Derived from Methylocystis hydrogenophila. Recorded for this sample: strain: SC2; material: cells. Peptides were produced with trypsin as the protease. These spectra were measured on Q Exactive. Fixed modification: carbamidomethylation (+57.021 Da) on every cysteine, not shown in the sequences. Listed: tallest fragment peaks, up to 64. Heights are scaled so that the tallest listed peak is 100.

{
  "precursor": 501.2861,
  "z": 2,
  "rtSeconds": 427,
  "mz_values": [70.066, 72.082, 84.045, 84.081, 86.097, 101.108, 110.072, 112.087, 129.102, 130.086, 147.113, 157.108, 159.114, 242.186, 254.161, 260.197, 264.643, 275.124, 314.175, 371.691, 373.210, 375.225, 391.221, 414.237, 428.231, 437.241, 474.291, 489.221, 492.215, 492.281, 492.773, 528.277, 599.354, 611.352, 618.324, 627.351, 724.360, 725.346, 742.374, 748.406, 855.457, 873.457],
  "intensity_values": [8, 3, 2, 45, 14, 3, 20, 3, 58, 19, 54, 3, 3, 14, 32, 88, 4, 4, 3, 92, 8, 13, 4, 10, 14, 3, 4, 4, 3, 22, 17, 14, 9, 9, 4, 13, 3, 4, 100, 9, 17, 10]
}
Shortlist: {"RPHHVDLK": "99%"}
Chemical formula: C44H72N16O11
Matched intensity: 95%
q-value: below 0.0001
Measured neutral mass: 1000.558 Da
Residues the ladder does not order: R1-P2
Peak labels: {"y1": 147.113, "y2": 260.197, "y3": 375.225, "y4": 474.291, "y5": 611.352, "y6": 748.406, "b2": 254.161, "b3": 391.221, "b4": 528.277, "b4^2+": 264.643, "b5": 627.351, "b5^2+": 314.175, "b6": 742.374, "b6^2+": 371.691, "b7": 855.457, "b7^2+": 428.231, "y1-18": 129.102, "y1-17": 130.086, "y2-18": 242.186, "b3-18": 373.210, "b6-18": 724.360, "b6-17": 725.346, "a5": 599.354, "p-18^2+": 492.281, "p-17^2+": 492.773, "int(HH)": 275.124, "int(HHVD)": 489.221, "immonium P": 70.066, "immonium V": 72.082, "immonium K-17": 84.081, "immonium L/I": 86.097, "immonium K": 101.108, "immonium H": 110.072, "immonium R-17": 112.087}